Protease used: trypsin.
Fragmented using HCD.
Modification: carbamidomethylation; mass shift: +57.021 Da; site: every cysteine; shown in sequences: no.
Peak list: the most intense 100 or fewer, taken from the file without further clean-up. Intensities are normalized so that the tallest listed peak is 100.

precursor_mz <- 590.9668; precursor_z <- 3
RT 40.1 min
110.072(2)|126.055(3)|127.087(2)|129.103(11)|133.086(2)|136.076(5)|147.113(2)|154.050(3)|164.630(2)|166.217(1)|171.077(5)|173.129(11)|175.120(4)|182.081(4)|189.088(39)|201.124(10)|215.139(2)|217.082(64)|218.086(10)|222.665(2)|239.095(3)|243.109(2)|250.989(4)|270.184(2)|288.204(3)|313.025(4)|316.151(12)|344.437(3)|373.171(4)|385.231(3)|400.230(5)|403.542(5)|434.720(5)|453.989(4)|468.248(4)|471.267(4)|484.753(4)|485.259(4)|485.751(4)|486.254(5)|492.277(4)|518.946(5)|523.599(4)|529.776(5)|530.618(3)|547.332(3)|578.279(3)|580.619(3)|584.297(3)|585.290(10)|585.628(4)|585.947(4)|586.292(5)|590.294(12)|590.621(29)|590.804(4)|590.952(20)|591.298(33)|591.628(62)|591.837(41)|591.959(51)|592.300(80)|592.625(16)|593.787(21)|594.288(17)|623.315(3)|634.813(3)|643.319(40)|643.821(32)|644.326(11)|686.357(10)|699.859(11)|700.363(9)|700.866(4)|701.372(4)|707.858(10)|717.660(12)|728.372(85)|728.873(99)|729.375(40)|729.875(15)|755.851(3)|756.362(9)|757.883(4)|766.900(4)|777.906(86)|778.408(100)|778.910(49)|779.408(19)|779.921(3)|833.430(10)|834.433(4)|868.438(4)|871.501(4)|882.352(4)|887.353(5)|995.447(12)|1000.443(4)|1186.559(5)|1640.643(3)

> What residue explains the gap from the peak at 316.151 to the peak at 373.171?
It works out to 57.020, which fits glycine (G) (residue mass 57.021).

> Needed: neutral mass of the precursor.
With 1.00728 as the proton mass, (m/z − 1.00728) × 3 = 1769.879 Da.

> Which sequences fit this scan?
SEVGLVSEHFSQAPQR 99%

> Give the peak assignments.
| m/z | ion |
|---|---|
| 778.408 | y14++ M+1 |
| 728.873 | y13++ M+1 |
| 777.906 | y14++ |
| 728.372 | y13++ |
| 217.082 | b2 |
| 778.910 | y14++ M+2 |
| 643.319 | y11++ |
| 729.375 | y13++ M+2 |
| 189.088 | a2 |
| 643.821 | y11++ M+1 |
| 593.787 | y10++ |
| 779.408 | y14++ M+3 |
| 594.288 | y10++ M+1 |
| 729.875 | y13++ M+3 |
| 316.151 | b3 |
| 699.859 | y12++ |
| 644.326 | y11++ M+2 |
| 833.430 | y7 |
| 686.357 | y6 |
| 585.290 | precursor-NH3+++ |
| 218.086 | b2 M+1 |
| 700.363 | y12++ M+1 |
| 486.254 | b5 |
| 1186.559 | y10 |
| 400.230 | y3 |
| 834.433 | y7 M+1 |
| 471.267 | y4 |
| 585.628 | precursor-NH3+++ M+1 |
| 700.866 | y12++ M+2 |
| 373.171 | b4 |
| 701.372 | y12++ M+3 |
| 175.120 | y1 |
| 468.248 | b5-H2O |
| 634.813 | y11-NH3++ |
| 110.072 | imm H |

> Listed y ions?
y1, y3, y4, y6, y7, y10, y11, y12, y13 and y14.